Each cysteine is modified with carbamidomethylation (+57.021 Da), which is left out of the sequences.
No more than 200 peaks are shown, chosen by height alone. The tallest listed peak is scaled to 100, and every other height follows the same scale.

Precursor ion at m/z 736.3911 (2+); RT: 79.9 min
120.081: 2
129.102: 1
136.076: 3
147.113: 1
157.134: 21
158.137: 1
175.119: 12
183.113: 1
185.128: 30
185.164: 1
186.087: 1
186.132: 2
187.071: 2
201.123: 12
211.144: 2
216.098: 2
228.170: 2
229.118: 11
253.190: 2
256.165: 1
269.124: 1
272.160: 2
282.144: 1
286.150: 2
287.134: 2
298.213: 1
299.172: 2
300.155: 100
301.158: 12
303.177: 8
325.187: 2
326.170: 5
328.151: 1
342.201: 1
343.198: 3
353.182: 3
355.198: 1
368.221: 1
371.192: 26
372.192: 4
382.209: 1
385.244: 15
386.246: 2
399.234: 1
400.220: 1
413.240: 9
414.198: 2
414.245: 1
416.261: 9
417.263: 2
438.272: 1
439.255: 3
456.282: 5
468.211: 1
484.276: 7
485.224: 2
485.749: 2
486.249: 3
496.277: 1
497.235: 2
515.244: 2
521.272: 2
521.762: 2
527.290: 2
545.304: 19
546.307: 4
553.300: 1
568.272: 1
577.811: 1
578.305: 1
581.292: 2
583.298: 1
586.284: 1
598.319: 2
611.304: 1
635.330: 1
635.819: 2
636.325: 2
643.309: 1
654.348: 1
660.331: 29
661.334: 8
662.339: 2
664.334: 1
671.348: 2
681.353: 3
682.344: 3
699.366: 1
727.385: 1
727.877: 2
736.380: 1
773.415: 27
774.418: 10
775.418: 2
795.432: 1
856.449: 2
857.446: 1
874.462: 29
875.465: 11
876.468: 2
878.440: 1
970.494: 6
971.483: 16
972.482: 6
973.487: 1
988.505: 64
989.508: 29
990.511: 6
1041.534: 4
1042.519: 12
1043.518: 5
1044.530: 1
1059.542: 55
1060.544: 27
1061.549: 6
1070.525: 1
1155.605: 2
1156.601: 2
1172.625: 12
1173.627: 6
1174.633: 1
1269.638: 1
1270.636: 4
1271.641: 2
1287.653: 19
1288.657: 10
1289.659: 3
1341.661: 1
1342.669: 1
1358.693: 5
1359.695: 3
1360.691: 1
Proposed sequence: IADLANTIDELQR
Confidence: confident
Modified residues: none
Elemental formula: C62H106N18O23
Matched intensity: 93%
Cleavages seen: 12 of 12
Source protein: Uncharacterized protein (GL50803_0017249, A8BAF5)
Species: Giardia intestinalis
Precursor neutral mass: 1470.768 Da
Stretches of unproven order: none
Matched peaks: 157.134 a2+, 158.137 a2+ isotope, 175.119 y1+, 185.128 b2+, 186.087 internal AN, 186.132 b2+ isotope, 187.071 internal AD, 201.123 internal DL-CO, 216.098 internal NT, 229.118 internal DL, 269.124 internal ANT-H2O, 272.160 a3+, 282.144 b3-H2O+, 286.150 y2-NH3+, 287.134 internal ANT, 299.172 internal LAN, 300.155 b3+, 301.158 b3+ isotope, 303.177 y2+, 353.182 internal ELQ-H2O, 371.192 internal ELQ, 372.192 internal ELQ isotope, 385.244 a4+, 386.246 a4+ isotope, 399.234 y3-NH3+, 400.220 internal LANT, 413.240 b4+, 414.198 internal DLAN, 414.245 b4+ isotope, 416.261 y3+, 417.263 y3+ isotope, 456.282 a5+, 484.276 b5+, 485.749 y8-H2O++, 521.272 y9-H2O++, 521.762 y9-NH3++, 527.290 y4-H2O+, 545.304 y4+, 546.307 y4+ isotope, 577.811 y10-H2O++, 578.305 y10-NH3++, 581.292 b6-NH3+, 598.319 b6+, 635.330 y11-H2O++, 635.819 y11-NH3++, 636.325 y11-NH3++ isotope, 643.309 y5-NH3+, 660.331 y5+, 661.334 y5+ isotope, 662.339 y5+ 2nd isotope, 681.353 b7-H2O+, 682.344 b7-NH3+, 699.366 b7+, 727.385 precursor-H2O++, 727.877 precursor-NH3++, 773.415 y6+, 774.418 y6+ isotope, 775.418 y6+ 2nd isotope, 795.432 b8-NH3+, 856.449 y7-H2O+, 857.446 y7-H2O+ isotope, 874.462 y7+, 875.465 y7+ isotope, 876.468 y7+ 2nd isotope, 970.494 y8-H2O+, 971.483 y8-NH3+, 972.482 y8-NH3+ isotope, 973.487 y8-NH3+ 2nd isotope, 988.505 y8+, 989.508 y8+ isotope, 990.511 y8+ 2nd isotope, 1041.534 y9-H2O+, 1042.519 y9-NH3+, 1043.518 y9-NH3+ isotope, 1044.530 y9-NH3+ 2nd isotope, 1059.542 y9+, 1060.544 y9+ isotope, 1061.549 y9+ 2nd isotope, 1155.605 y10-NH3+, 1156.601 y10-NH3+ isotope, 1172.625 y10+, 1173.627 y10+ isotope, 1174.633 y10+ 2nd isotope, 1269.638 y11-H2O+, 1270.636 y11-NH3+, 1271.641 y11-NH3+ isotope, 1287.653 y11+, 1288.657 y11+ isotope, 1289.659 y11+ 2nd isotope, 1341.661 y12-NH3+, 1342.669 y12-NH3+ isotope, 1358.693 y12+, 1359.695 y12+ isotope, 1360.691 y12+ 2nd isotope

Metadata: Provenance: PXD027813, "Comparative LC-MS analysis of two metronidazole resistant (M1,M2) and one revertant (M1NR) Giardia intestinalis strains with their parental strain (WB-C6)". The biological source of the sample is Giardia lamblia ATCC 50803. Proteomic comparison of two UV-mutagenesis-derived, in vitro selected metronidazole-resistant Giardia intestinalis lines (M1, M2) and a spontaneous sensitive revertant (M1NR) with their parental line WB-C6, to find changes underlying metronidazole resistance. Four replicates per line were grown without metronidazole; M1 was also grown with 20 µM metronidazole. Experimental condition: material: trophozoite cells; medium: TYI-S-33; strain: WB-C6; genotype: parental, metronidazole sensitive. Digestion protease: trypsin. Instrument and fragmentation method: Q Exactive Plus, HCD.